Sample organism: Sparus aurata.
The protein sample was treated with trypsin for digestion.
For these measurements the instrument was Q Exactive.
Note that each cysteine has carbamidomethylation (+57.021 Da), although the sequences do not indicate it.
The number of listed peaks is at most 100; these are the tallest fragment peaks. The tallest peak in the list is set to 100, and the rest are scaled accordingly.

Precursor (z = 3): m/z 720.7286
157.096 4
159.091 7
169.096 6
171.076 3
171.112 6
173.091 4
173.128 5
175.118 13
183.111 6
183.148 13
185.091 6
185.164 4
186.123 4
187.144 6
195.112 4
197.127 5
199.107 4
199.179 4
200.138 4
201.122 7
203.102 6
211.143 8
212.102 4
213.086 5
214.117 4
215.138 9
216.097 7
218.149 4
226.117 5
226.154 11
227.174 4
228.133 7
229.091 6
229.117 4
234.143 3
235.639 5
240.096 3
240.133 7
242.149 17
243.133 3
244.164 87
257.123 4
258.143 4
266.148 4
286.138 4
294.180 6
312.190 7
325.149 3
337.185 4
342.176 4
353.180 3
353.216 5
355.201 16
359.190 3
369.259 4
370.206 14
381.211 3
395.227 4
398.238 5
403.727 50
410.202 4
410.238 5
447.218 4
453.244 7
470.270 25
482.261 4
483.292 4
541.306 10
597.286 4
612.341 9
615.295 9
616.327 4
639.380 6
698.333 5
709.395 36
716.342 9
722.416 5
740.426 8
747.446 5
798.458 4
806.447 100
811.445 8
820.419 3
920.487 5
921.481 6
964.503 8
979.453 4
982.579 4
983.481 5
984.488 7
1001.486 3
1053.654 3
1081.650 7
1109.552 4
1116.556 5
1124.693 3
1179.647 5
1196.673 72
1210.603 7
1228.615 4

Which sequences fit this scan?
{"LQQLGVTPITTSDPPAAPPTR": 0.99}

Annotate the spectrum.
- y1, 175.118
- y4²⁺, 235.639
- internal PAA, 240.133
- b2, 242.149
- internal GVT, 258.143
- internal PPA, 266.148
- internal TPI-H2O, 294.180
- internal TPI, 312.190
- internal PPAA, 337.185
- b3-NH3, 353.180
- y7²⁺, 355.201
- b3, 370.206
- internal QLGV, 398.238
- y8²⁺, 403.727
- y4-NH3, 453.244
- y4, 470.270
- b4, 483.292
- y5, 541.306
- y12-NH3²⁺, 597.286
- y6, 612.341
- internal PITTSD, 615.295
- b6, 639.380
- y7, 709.395
- b7-H2O, 722.416
- b7, 740.426
- y8, 806.447
- y9, 921.481
- y11, 1109.552
- y12, 1210.603